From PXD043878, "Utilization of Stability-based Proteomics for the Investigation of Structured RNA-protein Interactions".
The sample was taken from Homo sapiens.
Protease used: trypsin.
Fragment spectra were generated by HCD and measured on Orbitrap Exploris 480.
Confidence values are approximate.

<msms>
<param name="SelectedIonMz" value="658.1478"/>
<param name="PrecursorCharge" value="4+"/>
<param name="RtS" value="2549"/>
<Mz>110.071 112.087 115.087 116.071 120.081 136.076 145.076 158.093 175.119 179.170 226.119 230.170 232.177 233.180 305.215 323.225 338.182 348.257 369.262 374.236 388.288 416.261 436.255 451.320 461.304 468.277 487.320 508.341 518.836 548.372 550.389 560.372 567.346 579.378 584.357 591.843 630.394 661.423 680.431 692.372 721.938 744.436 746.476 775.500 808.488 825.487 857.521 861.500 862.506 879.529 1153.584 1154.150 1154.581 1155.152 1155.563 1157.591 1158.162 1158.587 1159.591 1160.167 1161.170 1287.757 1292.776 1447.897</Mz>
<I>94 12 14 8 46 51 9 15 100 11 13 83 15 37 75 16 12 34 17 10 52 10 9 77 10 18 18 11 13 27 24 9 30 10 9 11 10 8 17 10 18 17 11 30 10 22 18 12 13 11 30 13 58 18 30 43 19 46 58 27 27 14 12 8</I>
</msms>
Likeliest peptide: (tmtpro)-K(tmtpro)QMADTGK(tmtpro)LNTLLQR (probable)
Modified residues: a TMTpro tag on the N-terminus, a TMTpro tag on K1 and a TMTpro tag on K8 | Monoisotopic mass: 2628.5567 Da | Precursor mass error: +2.1 ppm | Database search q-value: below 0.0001 | Protein: Heterogeneous nuclear ribonucleoprotein U (HNRNPU, Q00839) | Position in protein: 544-558 | Measured neutral mass: 2628.562 Da | Order taken from the database: Q2-D5, T6-K8, T11-L12, L13-Q14
Ion assignments: 112.087: immonium R-NH3, 158.093: y1-NH3, 175.119: y1, 305.215: tag ion, 369.262: b1++, 416.261: y3, 591.843: b5++, 630.394: y5, 744.436: y6, 857.521: y7, 1447.897: y10